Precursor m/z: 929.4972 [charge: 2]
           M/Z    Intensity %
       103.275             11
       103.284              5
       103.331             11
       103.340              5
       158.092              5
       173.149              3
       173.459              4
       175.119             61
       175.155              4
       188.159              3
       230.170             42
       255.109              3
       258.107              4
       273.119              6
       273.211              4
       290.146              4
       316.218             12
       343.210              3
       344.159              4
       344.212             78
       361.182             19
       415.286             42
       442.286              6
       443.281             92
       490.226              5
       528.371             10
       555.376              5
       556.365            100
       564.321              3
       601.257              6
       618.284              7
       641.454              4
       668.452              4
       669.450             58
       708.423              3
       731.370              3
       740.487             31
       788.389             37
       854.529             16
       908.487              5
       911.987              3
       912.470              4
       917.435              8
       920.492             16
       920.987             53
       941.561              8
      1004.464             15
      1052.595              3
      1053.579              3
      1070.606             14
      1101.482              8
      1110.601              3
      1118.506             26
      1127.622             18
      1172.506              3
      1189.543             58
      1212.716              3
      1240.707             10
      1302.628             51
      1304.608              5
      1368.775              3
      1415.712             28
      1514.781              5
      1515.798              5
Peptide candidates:
  [+229.1629]-NVIIANSEGIQEADR - very strong
Calculated monoisotopic mass: 1856.9795 Da | Cleavages seen: 14 of 14
Peak assignments: 175.119 [y1], 290.146 [y2], 361.182 [y3], 490.226 [y4], 618.284 [y5], 731.370 [y6], 788.389 [y7], 917.435 [y8], 1004.464 [y9], 1118.506 [y10], 1189.543 [y11], 1302.628 [y12], 1415.712 [y13], 1514.781 [y14], 344.212 [b1], 443.281 [b2], 556.365 [b3], 669.450 [b4], 740.487 [b5], 854.529 [b6], 941.561 [b7], 1070.606 [b8], 1127.622 [b9], 1240.707 [b10], 1368.775 [b11], 158.092 [y1-NH3], 273.119 [y2-NH3], 344.159 [y3-NH3], 601.257 [y5-NH3], 1101.482 [y10-NH3], 1052.595 [b8-H2O], 1053.579 [b8-NH3], 1110.601 [b9-NH3], 316.218 [a1], 415.286 [a2], 528.371 [a3], 641.454 [a4], 1212.716 [a10], 920.492 [precursor-H2O 2+], 920.987 [precursor-NH3 2+], 258.107 [internal QE], 230.170 [tag ion], 1515.798 [y14 M+1]

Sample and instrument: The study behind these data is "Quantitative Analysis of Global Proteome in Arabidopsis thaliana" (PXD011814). Derived from Arabidopsis thaliana. Sample details: material: seedling. Cleaved with trypsin. MS2 spectra: HCD, acquired on Q Exactive.